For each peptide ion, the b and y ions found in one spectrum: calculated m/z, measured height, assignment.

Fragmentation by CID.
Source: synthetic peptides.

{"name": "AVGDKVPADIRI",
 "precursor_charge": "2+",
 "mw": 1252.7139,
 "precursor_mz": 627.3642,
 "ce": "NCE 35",
 "msms": [[288.203,13,"y2"],[343.161,6,"b4"],[401.287,100,"y3"],[456.287,3,"y8^2+"],[471.256,10,"b5"],[513.801,2,"y9^2+"],[516.314,2,"y4"],[542.311,9,"y10^2+"],[561.817,7,"b11^2+"],[570.325,51,"b6"],[587.351,2,"y5"],[591.846,2,"y11^2+"],[667.377,2,"b7"],[684.404,78,"y6"],[783.472,20,"y7"],[853.441,79,"b9"],[911.567,4,"y8"],[966.525,1,"b10"],[1083.616,3,"y10"]]}

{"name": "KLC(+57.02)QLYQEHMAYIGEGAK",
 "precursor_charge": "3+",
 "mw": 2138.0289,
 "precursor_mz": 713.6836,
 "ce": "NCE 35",
 "msms": [[242.186,3,"b2"],[275.171,13,"y3"],[322.183,3,"b5^2+"],[369.195,3,"y7^2+"],[402.217,7,"b3"],[404.214,6,"y4"],[461.235,20,"y5"],[467.744,5,"b7^2+"],[470.234,3,"y9^2+"],[530.276,9,"b4"],[532.266,5,"b8^2+"],[538.763,42,"y10^2+"],[574.320,19,"y6"],[600.795,100,"b9^2+"],[603.285,8,"y11^2+"],[643.360,16,"b5"],[666.315,45,"b10^2+"],[667.314,16,"y12^2+"],[701.834,69,"b11^2+"],[737.383,39,"y7"],[748.846,13,"y13^2+"],[783.366,32,"b12^2+"],[805.388,16,"y14^2+"],[806.423,17,"b6"],[808.420,87,"y8"],[839.908,11,"b13^2+"],[868.418,13,"b14^2+"],[869.417,19,"y15^2+"],[932.940,35,"b15^2+"],[934.482,19,"b7"],[939.460,71,"y9"],[949.432,89,"y16^2+"],[961.450,18,"b16^2+"],[996.969,33,"b17^2+"],[1005.974,100,"y17^2+"],[1063.524,31,"b8"],[1076.519,17,"y10"],[1200.583,15,"b9"],[1205.562,6,"y11"],[1333.620,4,"y12"],[1402.661,2,"b11"],[1496.684,3,"y13"],[1565.724,1,"b12"]]}

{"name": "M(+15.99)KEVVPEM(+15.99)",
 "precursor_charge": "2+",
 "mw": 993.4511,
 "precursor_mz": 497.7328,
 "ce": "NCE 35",
 "msms": [[166.053,2,"y1"],[276.138,1,"b2"],[392.149,100,"y3"],[491.217,10,"y4"],[504.249,6,"b4"],[603.317,97,"b5"],[829.412,6,"b7"]]}

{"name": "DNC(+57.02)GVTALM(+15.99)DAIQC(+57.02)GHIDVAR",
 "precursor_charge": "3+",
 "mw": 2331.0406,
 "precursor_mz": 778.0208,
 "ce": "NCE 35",
 "msms": [[355.701,1,"y6^2+"],[390.108,4,"b3"],[447.129,2,"b4"],[460.251,2,"y4"],[528.256,4,"y9^2+"],[546.198,8,"b5"],[584.798,1,"y10^2+"],[620.317,2,"y11^2+"],[647.245,4,"b6"],[677.830,6,"y12^2+"],[718.282,2,"b7"],[751.348,12,"y13^2+"],[767.416,2,"y7"],[807.890,22,"y14^2+"],[831.367,1,"b8"],[843.409,23,"y15^2+"],[893.932,100,"y16^2+"],[927.447,1,"y8"],[943.467,13,"y17^2+"],[971.977,41,"y18^2+"],[978.402,3,"b9"],[994.419,2,"b18^2+"],[1043.953,2,"b19^2+"],[1051.993,15,"y19^2+"],[1055.505,2,"y9"]]}

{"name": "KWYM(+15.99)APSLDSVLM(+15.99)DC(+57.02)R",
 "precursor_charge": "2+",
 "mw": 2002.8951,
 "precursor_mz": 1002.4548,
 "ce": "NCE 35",
 "msms": [[315.182,2,"b2"],[335.150,20,"y2"],[450.177,3,"y3"],[478.245,5,"b3"],[497.247,5,"b8^2+"],[597.212,5,"y4"],[598.276,2,"b10^2+"],[606.273,2,"y10^2+"],[625.280,3,"b4"],[654.800,3,"y11^2+"],[696.317,18,"b5"],[704.352,1,"b12^2+"],[710.296,11,"y5"],[763.836,3,"y13^2+"],[809.364,5,"y6"],[835.384,1,"b14^2+"],[845.368,5,"y14^2+"],[880.402,5,"b7"],[896.396,54,"y7"],[915.399,4,"b15^2+"],[938.407,97,"y15^2+"],[993.486,41,"b8"],[1011.423,9,"y8"],[1108.513,44,"b9"],[1124.507,4,"y9"],[1195.545,3,"b10"],[1211.539,6,"y10"],[1294.614,7,"b11"],[1308.592,100,"y11"],[1379.629,30,"y12"],[1407.698,6,"b12"],[1526.665,13,"y13"],[1554.733,2,"b13"],[1669.760,29,"b14"],[1689.728,16,"y14"],[1829.791,2,"b15"],[1875.807,2,"y15"]]}

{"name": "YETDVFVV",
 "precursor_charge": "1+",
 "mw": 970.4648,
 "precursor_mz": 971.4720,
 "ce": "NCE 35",
 "msms": [[293.113,2,"b2"],[394.161,3,"b3"],[463.292,4,"y4"],[509.188,9,"b4"],[608.256,25,"b5"],[679.366,3,"y6"],[755.325,54,"b6"],[808.409,2,"y7"],[854.393,100,"b7"]]}

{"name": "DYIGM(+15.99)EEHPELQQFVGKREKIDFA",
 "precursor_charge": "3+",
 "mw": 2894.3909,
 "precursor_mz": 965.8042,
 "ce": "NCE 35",
 "msms": [[279.098,2,"b2"],[392.182,1,"b3"],[449.203,1,"b4"],[532.298,2,"y9^2+"],[581.833,1,"y10^2+"],[593.329,2,"y5"],[596.238,1,"b5"],[655.367,2,"y11^2+"],[719.396,1,"y12^2+"],[722.372,2,"y6"],[725.281,2,"b6"],[729.814,2,"b12^2+"],[783.425,2,"y13^2+"],[793.843,2,"b13^2+"],[839.967,8,"y14^2+"],[854.324,4,"b7"],[867.377,8,"b14^2+"],[878.473,4,"y7"],[904.489,5,"y15^2+"],[916.912,3,"b15^2+"],[945.422,100,"b16^2+"],[953.015,29,"y16^2+"],[991.383,8,"b8"],[1021.545,26,"y17^2+"],[1063.589,6,"y9"],[1086.066,15,"y18^2+"],[1087.520,8,"b18^2+"],[1088.435,3,"b9"],[1150.587,14,"y19^2+"],[1152.042,10,"b19^2+"],[1162.658,3,"y10"],[1216.089,3,"b20^2+"],[1217.478,4,"b10"],[1224.105,6,"y20^2+"],[1309.158,1,"y22^2+"],[1309.726,8,"y11"],[1330.145,1,"b22^2+"],[1330.562,5,"b11"]]}

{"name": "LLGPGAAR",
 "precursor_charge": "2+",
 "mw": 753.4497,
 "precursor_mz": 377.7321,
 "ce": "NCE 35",
 "msms": [[227.175,36,"b2"],[236.137,3,"y5^2+"],[246.156,1,"y2"],[264.648,11,"y6^2+"],[284.197,8,"b3"],[321.190,2,"y7^2+"],[471.267,11,"y5"],[528.289,100,"y6"],[641.373,3,"y7"]]}

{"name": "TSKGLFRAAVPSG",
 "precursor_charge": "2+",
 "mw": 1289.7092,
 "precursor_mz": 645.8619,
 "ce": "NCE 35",
 "msms": [[260.124,35,"y3"],[359.193,5,"y4"],[466.769,1,"b9^2+"],[487.287,3,"b5"],[516.303,16,"b10^2+"],[551.822,19,"y11^2+"],[564.830,10,"b11^2+"],[595.338,2,"y12^2+"],[608.346,8,"b12^2+"],[634.356,2,"b6"],[657.368,3,"y7"],[790.457,3,"b7"],[804.436,9,"y8"],[861.494,2,"b8"],[917.520,3,"y9"],[932.531,12,"b9"],[974.542,14,"y10"],[1031.600,100,"b10"]]}

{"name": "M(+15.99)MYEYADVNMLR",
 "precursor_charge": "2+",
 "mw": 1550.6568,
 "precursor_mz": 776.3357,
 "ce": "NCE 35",
 "msms": [[279.083,11,"b2"],[288.203,11,"y2"],[374.195,4,"y6^2+"],[419.243,11,"y3"],[442.146,36,"b3"],[491.245,4,"y8^2+"],[533.286,51,"y4"],[555.766,6,"y9^2+"],[571.189,26,"b4"],[632.355,26,"y5"],[637.298,6,"y10^2+"],[702.818,11,"y11^2+"],[734.252,36,"b5"],[747.382,100,"y6"],[805.290,21,"b6"],[818.419,68,"y7"],[920.316,15,"b7"],[981.482,83,"y8"],[1019.385,30,"b8"],[1110.525,81,"y9"],[1133.428,11,"b9"],[1264.468,9,"b10"],[1273.588,55,"y10"],[1377.552,13,"b11"],[1404.629,4,"y11"]]}